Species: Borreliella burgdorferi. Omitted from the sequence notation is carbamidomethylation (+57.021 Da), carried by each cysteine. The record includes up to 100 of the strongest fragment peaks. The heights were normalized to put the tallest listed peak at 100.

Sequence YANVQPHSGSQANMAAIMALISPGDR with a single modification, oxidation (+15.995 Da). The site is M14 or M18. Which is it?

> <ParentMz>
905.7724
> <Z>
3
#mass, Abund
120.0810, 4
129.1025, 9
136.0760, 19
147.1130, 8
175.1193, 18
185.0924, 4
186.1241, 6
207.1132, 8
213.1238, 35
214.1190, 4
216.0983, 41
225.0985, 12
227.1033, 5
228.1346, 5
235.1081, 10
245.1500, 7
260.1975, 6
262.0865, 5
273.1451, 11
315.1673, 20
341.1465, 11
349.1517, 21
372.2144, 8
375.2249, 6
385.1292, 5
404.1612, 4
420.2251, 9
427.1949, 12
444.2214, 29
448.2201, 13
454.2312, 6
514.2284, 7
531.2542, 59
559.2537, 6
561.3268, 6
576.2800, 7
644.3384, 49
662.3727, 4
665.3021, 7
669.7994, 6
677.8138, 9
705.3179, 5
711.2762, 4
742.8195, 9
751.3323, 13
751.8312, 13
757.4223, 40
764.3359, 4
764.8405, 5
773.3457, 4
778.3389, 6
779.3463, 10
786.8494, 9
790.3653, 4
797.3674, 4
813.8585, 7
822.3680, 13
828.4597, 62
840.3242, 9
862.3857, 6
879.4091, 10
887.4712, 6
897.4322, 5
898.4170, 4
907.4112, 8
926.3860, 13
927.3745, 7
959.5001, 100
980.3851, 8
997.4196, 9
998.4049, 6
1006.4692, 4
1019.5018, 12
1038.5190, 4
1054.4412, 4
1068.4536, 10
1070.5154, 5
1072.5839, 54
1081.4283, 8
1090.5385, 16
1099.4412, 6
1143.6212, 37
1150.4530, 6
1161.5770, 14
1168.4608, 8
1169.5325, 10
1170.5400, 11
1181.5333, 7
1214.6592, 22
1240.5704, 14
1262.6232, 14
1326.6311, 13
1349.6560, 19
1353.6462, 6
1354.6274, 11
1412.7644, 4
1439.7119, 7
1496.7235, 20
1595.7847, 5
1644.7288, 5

The modification must be on M14, not on M18, to fit y9 at 959.5001, y10 at 1072.5839 and y11 at 1143.6212. Site = M14; peptide = YANVQPHSGSQANM(ox)AAIMALISPGDR.

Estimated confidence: high, 99%
Explained peaks: immonium Y = 136.08 | y1 = 175.12 | int SP = 185.09 | int NV-CO = 186.12 | a2 = 207.11 | int NV = 214.12 | int SQ = 216.10 | int HS = 225.10 | int VQ = 228.13 | b2 = 235.11 | int NM(ox) = 262.09 | b3 = 349.15 | int ANM(ox)A = 404.16 | a4 = 420.23 | y4-NH3 = 427.19 | y4 = 444.22 | b4 = 448.22 | y5-NH3 = 514.23 | y5 = 531.25 | b5-NH3 = 559.25 | b5 = 576.28 | y6 = 644.34 | b13 2+ = 677.81 | b14-NH3 2+ = 742.82 | b14 2+ = 751.33 | b14 2+ 13C = 751.83 | y7 = 757.42 | b15-NH3 2+ = 778.34 | b15 2+ = 786.85 | b16-NH3 2+ = 813.86 | b16 2+ = 822.37 | y8 = 828.46 | b8-H2O = 879.41 | b8 = 897.43 | y9 = 959.50 | y21-CH4SO 2+ = 1038.52 | y21 2+ = 1070.52 | y10 = 1072.58 | y11 = 1143.62 | b11 = 1169.53 | b11 13C = 1170.54 | y12 = 1214.66 | b12 = 1240.57 | a13 = 1326.63 | b13 = 1354.63